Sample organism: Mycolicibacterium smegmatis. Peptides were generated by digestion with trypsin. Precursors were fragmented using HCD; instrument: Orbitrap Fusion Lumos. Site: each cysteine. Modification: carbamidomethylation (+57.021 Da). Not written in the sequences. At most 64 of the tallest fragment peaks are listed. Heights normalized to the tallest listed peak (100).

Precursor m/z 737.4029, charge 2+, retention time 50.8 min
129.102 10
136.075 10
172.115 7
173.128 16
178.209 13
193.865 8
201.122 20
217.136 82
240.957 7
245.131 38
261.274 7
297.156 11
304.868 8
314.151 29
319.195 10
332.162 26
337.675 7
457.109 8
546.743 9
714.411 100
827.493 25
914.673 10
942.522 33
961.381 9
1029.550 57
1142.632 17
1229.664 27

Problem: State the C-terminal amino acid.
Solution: Residue: lysine (K).

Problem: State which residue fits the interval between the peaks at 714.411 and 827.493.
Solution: Taking the difference yields 113.082, in agreement with leucine or isoleucine (L/I), residue mass 113.084.

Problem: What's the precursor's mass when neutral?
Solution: By the relation M = (m/z − 1.00728) × 2, M is 1472.791 Da.

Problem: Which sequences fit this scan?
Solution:
#1 MLSLSDLPAQVTAK (99%)

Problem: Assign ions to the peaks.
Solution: 319.195 -> y3, 714.411 -> y7, 827.493 -> y8, 942.522 -> y9, 1029.550 -> y10, 1142.632 -> y11, 1229.664 -> y12, 245.131 -> b2, 332.162 -> b3, 129.102 -> y1-H2O, 201.122 -> y2-NH3, 314.151 -> b3-H2O, 217.136 -> a2, 297.156 -> internal PAQ

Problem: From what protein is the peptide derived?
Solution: Long-chain-fatty-acid--CoA ligase FadD13 (fadD2, I7G3K8), residues 1 to 14.